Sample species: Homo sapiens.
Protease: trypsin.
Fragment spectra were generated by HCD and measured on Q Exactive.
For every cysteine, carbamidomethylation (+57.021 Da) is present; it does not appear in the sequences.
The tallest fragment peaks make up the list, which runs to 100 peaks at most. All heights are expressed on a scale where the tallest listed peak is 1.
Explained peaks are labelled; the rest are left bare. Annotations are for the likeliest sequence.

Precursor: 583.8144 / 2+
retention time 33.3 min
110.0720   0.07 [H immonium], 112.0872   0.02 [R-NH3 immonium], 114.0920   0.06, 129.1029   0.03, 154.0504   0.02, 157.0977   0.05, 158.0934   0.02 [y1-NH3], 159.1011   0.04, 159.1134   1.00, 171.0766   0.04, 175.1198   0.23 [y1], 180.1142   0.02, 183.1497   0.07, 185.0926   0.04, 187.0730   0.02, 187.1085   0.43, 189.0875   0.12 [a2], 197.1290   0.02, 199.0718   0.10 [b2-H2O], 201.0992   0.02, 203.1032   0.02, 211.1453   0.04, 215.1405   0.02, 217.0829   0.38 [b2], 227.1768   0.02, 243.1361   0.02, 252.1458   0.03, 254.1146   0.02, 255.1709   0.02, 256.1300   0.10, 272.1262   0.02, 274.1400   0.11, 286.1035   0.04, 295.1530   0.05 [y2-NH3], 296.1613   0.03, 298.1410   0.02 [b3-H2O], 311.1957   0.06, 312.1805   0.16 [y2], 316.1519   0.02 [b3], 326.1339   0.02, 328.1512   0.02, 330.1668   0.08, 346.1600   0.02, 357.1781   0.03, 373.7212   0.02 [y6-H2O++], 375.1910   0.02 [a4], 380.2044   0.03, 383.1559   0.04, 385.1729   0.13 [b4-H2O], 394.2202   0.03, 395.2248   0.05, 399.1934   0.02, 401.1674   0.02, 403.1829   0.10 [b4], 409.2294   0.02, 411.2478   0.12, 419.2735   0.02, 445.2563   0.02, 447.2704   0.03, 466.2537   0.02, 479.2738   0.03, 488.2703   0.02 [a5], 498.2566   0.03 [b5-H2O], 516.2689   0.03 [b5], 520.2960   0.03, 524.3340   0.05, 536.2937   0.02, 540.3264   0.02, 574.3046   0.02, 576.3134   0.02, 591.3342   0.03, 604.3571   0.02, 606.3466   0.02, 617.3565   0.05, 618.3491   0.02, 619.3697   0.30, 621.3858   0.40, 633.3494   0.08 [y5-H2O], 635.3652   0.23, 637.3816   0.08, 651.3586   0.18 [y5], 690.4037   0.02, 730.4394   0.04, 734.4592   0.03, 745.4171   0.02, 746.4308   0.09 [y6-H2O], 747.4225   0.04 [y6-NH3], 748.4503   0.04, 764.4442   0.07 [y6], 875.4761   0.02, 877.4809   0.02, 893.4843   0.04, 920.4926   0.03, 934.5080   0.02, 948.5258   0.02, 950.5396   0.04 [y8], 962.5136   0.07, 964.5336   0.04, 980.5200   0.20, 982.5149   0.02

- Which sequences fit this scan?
  DTVSIIPEHR
Reliability: 99%